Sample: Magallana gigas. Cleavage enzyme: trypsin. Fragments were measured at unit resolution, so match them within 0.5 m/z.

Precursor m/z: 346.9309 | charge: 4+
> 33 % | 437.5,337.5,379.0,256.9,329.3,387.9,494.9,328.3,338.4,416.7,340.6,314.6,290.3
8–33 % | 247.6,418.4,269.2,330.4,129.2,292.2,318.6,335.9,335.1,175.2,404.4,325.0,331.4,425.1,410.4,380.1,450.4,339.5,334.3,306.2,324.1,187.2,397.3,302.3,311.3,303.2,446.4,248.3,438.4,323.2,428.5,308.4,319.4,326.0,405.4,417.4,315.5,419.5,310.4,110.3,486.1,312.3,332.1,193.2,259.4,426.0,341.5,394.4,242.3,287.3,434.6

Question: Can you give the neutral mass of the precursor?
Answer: Subtract 1.00728 from the m/z and multiply the result by 4: 1383.694 Da.

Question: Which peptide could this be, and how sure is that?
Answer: HMKDVEQVKDR
Estimated confidence: almost certain
Not ruled out: none close

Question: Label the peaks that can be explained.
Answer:
175.2: y1
290.3: y2
418.4: y3
387.9: y6++
437.5: y7++
494.9: y8++
416.7: y10+++
269.2: b2
397.3: b3
256.9: b4++

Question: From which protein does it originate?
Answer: Myosin-IB (A0A8W8KD66), residues 128 to 138 (shared; other genes: 3).

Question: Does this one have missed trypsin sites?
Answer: After K3 and K9; 2 in total.

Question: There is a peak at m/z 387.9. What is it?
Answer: Ion: y6++. m/z: 387.9. Corresponds to the last 6 residues (EQVKDR), charge 2+.